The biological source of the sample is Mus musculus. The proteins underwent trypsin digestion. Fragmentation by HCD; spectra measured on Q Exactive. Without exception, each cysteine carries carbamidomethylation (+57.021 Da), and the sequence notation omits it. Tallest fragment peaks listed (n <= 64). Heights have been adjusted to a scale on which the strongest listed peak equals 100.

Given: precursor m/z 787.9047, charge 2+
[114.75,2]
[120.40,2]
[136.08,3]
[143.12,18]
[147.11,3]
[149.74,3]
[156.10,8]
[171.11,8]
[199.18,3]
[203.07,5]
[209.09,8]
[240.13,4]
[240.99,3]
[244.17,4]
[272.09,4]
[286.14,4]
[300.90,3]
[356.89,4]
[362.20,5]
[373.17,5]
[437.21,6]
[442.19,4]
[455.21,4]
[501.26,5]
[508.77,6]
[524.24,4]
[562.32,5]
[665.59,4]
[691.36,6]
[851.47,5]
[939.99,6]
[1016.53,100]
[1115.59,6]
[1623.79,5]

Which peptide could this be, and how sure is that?
GIDSSVPDIESLSQK
Posterior probability: 99%
Other contenders: none

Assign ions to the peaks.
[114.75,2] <none>
[120.40,2] <none>
[136.08,3] <none>
[143.12,18] <a2>
[147.11,3] <y1>
[149.74,3] <none>
[156.10,8] <none>
[171.11,8] <b2>
[199.18,3] <none>
[203.07,5] <int DS>
[209.09,8] <none>
[240.13,4] <none>
[240.99,3] <none>
[244.17,4] <none>
[272.09,4] <none>
[286.14,4] <b3>
[300.90,3] <none>
[356.89,4] <none>
[362.20,5] <y3>
[373.17,5] <b4>
[437.21,6] <none>
[442.19,4] <b5-18>
[455.21,4] <none>
[501.26,5] <none>
[508.77,6] <y9^2>
[524.24,4] <none>
[562.32,5] <y5>
[665.59,4] <none>
[691.36,6] <y6>
[851.47,5] <none>
[939.99,6] <none>
[1016.53,100] <y9>
[1115.59,6] <y10>
[1623.79,5] <none>

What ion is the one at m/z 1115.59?
m/z 1115.59 is labelled y10, which refers to the last 10 residues (VPDIESLSQK), charge 1+.